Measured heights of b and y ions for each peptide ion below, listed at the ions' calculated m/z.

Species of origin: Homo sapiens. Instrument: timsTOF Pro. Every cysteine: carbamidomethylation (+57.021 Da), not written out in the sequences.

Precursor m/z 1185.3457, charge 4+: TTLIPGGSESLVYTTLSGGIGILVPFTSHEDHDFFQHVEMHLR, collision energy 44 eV
1396.174 / 100 <y23²⁺>
1254.579 / 99 <y20²⁺>
727.398 / 26 <b8>
556.302 / 50 <y4>
429.271 / 79 <b4>
316.187 / 41 <b3>

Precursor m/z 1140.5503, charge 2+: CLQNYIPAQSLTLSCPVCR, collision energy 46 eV
1488.730 / 78 <y13>
1192.581 / 62 <y10>
1088.519 / 52 <b9>
992.465 / 100 <y8>
891.418 / 48 <y7>
792.371 / 60 <b6>
778.333 / 39 <y6>
691.301 / 40 <y5>
679.287 / 60 <b5>
516.224 / 84 <b4>

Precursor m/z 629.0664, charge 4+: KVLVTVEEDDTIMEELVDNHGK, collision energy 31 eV
1385.673 / 68 <y12>
1171.541 / 82 <y10>
1040.501 / 39 <y9>
898.524 / 71 <b8>
872.888 / 79 <y15²⁺>
808.367 / 95 <y14²⁺>
782.416 / 66 <y7>
769.482 / 52 <b7>
669.331 / 63 <y6>
642.816 / 100 <y11²⁺>
640.439 / 100 <b6>
570.263 / 99 <y5>
541.371 / 19 <b5>
228.171 / 83 <b2>